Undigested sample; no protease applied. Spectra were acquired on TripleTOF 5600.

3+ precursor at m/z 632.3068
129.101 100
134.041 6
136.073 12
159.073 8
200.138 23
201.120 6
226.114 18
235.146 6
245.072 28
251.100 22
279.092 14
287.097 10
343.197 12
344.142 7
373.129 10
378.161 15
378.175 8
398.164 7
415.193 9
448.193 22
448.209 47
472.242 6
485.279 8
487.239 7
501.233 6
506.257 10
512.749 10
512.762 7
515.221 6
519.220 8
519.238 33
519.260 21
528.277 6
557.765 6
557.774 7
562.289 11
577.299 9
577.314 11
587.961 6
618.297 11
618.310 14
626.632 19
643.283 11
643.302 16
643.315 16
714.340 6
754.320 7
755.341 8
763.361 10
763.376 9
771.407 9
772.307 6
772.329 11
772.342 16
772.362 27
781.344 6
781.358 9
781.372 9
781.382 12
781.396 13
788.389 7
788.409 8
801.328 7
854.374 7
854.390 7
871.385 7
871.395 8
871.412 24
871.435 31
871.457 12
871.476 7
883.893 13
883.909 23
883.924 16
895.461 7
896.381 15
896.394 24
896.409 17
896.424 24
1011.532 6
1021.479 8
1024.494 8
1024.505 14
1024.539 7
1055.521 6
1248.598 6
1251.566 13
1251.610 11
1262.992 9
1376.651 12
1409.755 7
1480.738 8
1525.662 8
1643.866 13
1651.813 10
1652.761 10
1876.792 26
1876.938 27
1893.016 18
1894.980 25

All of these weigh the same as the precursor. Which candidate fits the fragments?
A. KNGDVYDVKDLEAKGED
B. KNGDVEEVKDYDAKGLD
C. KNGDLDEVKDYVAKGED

The answer is KNGDLDEVKDYVAKGED, option C. Per candidate, the matched b and y ions number 9 for A, 15 for B and 20 for C.

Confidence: almost certain, 99%
Peak assignments:
134.041 → y1
136.073 → Imm-Y
226.114 → b2-NH3
245.072 → y2-H2O
287.097 → NGD internal
343.197 → VKD internal
344.142 → DLD internal
378.161 → b7-NH3++
398.164 → b4-NH3
415.193 → b4
448.209 → y4
472.242 → DEVK internal
501.233 → y5-H2O
506.257 → VKDY internal
512.749 → y9++
519.238 → y5
528.277 → b5
557.774 → b10++
562.289 → y10++
618.297 → y11-NH3++
618.310 → y6
626.632 → parent-NH3+++
643.302 → b6
754.320 → b7-H2O
763.361 → y7-H2O
772.342 → b7
781.372 → y7
788.409 → b14++
854.390 → b8-NH3
871.412 → b8
883.909 → y16++
896.394 → y8
1024.494 → y9
1376.651 → b12
1480.738 → y13
1652.761 → y15